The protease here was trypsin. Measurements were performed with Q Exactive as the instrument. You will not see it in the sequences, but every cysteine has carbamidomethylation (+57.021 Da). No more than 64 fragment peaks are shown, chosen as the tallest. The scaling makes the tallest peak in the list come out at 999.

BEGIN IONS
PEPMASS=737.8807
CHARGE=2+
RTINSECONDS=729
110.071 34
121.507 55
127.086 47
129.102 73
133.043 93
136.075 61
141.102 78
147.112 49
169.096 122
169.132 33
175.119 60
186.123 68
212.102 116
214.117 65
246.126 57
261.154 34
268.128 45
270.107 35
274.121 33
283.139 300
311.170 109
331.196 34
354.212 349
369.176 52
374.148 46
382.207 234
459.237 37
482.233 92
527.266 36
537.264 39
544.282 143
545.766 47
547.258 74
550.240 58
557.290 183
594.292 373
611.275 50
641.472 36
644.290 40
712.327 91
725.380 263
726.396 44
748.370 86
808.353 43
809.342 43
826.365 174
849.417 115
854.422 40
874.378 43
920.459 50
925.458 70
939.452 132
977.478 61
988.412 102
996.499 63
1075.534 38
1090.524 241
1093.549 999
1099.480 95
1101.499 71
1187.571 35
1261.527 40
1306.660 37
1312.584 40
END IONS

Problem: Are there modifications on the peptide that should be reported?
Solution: The answer is no.

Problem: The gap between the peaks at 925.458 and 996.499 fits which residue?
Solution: The observed gap, 71.041, agrees with the residue mass of alanine (A), 71.037.

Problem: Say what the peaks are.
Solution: y1 +K = 147.11; y3 +SP = 331.20; y5 +PE = 557.29; y7 +PA = 725.38; y8 +E = 854.42; y9 +A = 925.46; y10 +A = 996.50; y11 +P = 1093.55; y13 +NV = 1306.66; b2 +AP = 169.10; b3 +N = 283.14; b4 +V = 382.21; y1-H2O = 129.10; y11-H2O = 1075.53; a2 = 141.10; a4 = 354.21; int PNV = 311.17; int PAAE = 369.18; int PAAEPA = 537.26

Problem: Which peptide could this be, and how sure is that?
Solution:
- APNVPAAEPAPESPK: secure, 99%

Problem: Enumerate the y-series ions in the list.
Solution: y1, y3, y5, y7, y8, y9, y10, y11 and y13.

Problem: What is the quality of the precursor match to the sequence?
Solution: The calculated m/z is 737.8805, so the error is +0.3 ppm.

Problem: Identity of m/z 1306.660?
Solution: m/z: 1306.660 | Ion: y13 | Description: the last 13 residues (NVPAAEPAPESPK), charge 1+

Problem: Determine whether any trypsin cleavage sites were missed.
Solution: No missed sites.